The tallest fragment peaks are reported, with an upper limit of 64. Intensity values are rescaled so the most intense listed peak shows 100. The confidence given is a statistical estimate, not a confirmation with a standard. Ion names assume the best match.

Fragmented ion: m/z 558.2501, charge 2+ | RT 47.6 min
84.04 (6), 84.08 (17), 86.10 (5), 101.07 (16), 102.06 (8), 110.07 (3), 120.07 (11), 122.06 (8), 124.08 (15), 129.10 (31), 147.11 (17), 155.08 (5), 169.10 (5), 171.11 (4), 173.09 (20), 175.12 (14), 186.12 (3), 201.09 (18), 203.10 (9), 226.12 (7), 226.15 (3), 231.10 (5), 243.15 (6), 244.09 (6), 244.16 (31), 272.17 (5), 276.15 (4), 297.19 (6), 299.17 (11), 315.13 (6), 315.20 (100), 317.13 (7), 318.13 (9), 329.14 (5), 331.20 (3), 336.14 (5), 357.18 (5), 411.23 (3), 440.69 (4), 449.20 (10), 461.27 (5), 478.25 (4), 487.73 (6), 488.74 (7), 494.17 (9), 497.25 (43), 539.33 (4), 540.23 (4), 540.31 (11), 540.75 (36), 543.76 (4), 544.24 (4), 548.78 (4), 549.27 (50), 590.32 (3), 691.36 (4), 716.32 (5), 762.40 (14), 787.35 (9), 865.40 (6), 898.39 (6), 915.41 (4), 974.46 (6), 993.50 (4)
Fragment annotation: y1 at 120.07, y3 at 336.14, y5 at 544.24, y7 at 716.32, y8 at 787.35, y9 at 915.41, b2 at 201.09, b3 at 329.14, y1-H2O at 102.06, y2-H2O at 231.10, y3-H2O at 318.13, y9-NH3 at 898.39, y9-H2O²⁺ at 449.20, a2 at 173.09, immonium E-H2O at 84.04, immonium Q at 101.07, immonium H at 110.07
Shortlist:
  AEQATAHASET, 99%
PTMs: none; Calculated monoisotopic mass: 1114.4891 Da; Precursor error: -3.1 ppm; Backbone bonds with an ion: 6 of 10; Measured neutral mass: 1114.486 Da; Residues whose order the peaks leave open: A1-E2, T5-A6, H7-A8, S9-E10

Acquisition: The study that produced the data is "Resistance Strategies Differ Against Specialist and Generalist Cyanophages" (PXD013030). Sample details: organism: Synechococcus; treatment: cyanophage infection. Digestion protease: trypsin. Spectra were recorded on Q Exactive using HCD fragmentation.